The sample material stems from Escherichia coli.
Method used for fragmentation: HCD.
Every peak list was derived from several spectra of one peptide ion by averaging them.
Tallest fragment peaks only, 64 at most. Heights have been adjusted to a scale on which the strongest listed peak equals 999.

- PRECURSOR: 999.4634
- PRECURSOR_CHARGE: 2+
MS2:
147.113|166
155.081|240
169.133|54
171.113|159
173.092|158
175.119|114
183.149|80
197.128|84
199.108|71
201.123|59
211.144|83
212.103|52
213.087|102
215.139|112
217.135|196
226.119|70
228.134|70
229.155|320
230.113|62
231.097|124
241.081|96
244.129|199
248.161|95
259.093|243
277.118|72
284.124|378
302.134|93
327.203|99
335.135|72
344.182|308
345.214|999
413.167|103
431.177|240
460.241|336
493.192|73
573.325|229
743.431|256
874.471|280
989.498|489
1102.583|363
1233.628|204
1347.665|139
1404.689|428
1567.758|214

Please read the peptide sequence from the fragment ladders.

The precursor appears at m/z 999.4634 with charge 2+; its neutral mass is 1996.912 Da.

y ladder, read from the C-terminal end, beginning with water plus a proton (19.018):
y1 147.113: +128.095 = K
y2 248.161: +101.048 = T
y3 345.214: +97.053 = P
y4 460.241: +115.027 = D
y5 573.325: +113.084 = L/I
y7 743.431: +170.106 = a gap, perhaps A + V, or G + L/I
y8 874.471: +131.040 = M
y9 989.498: +115.027 = D
y10 1102.583: +113.085 = L/I
y11 1233.628: +131.045 = M
y12 1347.665: +114.037 = N
y13 1404.689: +57.024 = G
y14 1567.758: +163.069 = Y
End of the y ladder to MH+: 430.16 = a stretch of undetermined residues

The b series is read from the N-terminus and starts from a proton (1.007):
b2 173.092: +172.085 = a gap, perhaps A + T
b3 302.134: +129.042 = E
b4 431.177: +129.043 = E

Sequence with mass gaps: (172.085 Da)EEYGNMLDM(170.106 Da)LDPTK. L = Leu or Ile.

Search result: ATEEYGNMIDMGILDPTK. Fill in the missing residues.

172.085: AT, 172.085 by calculation
170.106: GI, 170.106 by calculation
Peptide mass: 1996.912 Da (calculated).

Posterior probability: 0.99
Marked peaks:
147.113 → y1
248.161 → y2
345.214 → y3
460.241 → y4
573.325 → y5
743.431 → y7
874.471 → y8
989.498 → y9
1102.583 → y10
1233.628 → y11
1347.665 → y12
1404.689 → y13
1567.758 → y14
173.092 → b2
302.134 → b3
431.177 → b4
327.203 → y3-H2O
155.081 → b2-H2O
284.124 → b3-H2O
413.167 → b4-H2O
171.113 → int. GI
199.108 → int. PT
213.087 → int. DP
231.097 → int. TE
241.081 → int. EE-H2O
259.093 → int. EE
335.135 → int. YGN